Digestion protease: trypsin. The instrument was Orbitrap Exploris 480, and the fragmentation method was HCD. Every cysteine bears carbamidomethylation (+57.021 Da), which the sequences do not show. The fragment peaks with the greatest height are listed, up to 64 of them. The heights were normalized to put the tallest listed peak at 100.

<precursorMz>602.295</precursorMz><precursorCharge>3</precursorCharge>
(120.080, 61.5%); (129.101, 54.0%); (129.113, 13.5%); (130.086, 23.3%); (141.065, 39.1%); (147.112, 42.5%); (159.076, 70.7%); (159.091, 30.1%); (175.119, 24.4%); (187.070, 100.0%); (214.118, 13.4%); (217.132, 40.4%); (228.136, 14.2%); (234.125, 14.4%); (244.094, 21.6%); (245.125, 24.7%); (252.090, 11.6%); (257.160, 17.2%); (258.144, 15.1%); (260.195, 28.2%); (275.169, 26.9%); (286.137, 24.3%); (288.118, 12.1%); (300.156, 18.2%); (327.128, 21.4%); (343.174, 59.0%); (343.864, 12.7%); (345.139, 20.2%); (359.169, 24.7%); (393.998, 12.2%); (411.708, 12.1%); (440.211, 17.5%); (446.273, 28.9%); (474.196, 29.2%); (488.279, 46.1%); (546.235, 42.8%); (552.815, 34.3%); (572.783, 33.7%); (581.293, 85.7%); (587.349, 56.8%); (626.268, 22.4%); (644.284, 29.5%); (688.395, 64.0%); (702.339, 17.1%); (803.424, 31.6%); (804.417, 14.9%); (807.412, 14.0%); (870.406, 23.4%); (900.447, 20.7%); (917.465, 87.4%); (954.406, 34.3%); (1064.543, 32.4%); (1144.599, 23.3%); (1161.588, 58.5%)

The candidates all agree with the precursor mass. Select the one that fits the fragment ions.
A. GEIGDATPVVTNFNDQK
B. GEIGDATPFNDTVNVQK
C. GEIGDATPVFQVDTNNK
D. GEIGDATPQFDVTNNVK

B, namely GEIGDATPFNDTVNVQK. Count of matched b and y ions: 8 for A, 13 for B, 7 for C and 7 for D.

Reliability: 99%
Ions assigned:
- 120.080: imm. F
- 129.101: y1-H2O
- 130.086: y1-NH3
- 147.112: y1
- 159.076: a2
- 187.070: b2
- 214.118: VN internal
- 217.132: PF-CO internal
- 244.094: GDA internal
- 245.125: PF internal
- 257.160: y2-H2O
- 258.144: y2-NH3
- 275.169: y2
- 286.137: IGD internal
- 288.118: DAT internal
- 300.156: b3
- 345.139: GDAT internal
- 359.169: PFN internal
- 474.196: PFND internal
- 488.279: y4
- 572.783: y10-NH3(2+)
- 581.293: y10(2+)
- 587.349: y5
- 626.268: b7-H2O
- 644.284: b7
- 688.395: y6
- 803.424: y7
- 870.406: b9-H2O
- 900.447: y8-NH3
- 917.465: y8
- 1064.543: y9
- 1161.588: y10